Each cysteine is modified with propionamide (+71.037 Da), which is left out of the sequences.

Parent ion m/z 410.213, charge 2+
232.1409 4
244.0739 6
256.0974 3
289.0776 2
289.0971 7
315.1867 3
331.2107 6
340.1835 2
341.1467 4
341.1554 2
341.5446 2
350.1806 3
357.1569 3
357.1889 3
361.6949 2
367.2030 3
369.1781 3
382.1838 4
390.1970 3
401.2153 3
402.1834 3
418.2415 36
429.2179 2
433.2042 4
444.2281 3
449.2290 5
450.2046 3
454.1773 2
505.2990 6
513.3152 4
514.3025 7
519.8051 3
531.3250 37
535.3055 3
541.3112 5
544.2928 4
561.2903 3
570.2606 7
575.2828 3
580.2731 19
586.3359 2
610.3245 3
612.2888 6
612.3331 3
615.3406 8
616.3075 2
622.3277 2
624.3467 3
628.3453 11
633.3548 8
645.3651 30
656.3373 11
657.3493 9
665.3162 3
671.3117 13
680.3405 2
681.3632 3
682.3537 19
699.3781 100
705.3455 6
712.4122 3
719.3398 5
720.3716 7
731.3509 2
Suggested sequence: CGGIDKR - low, 55%
Fragment assignments: 289.0971 -> b3+, 401.2153 -> y3-NH3+, 402.1834 -> b4+, 418.2415 -> y3+, 513.3152 -> y4-H2O+, 514.3025 -> y4-NH3+, 531.3250 -> y4+, 628.3453 -> y6-NH3+, 645.3651 -> y6+

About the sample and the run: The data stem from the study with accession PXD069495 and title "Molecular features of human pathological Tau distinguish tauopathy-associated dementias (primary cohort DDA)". The sample derives from Homo sapiens. Conditions of this sample: material: cerebral cortex; clinical group: chronic traumatic encephalopathy; extract: sarkosyl-insoluble fraction. Enzyme used for proteolysis: trypsin. The mass spectrometer used for acquisition was timsTOF Pro.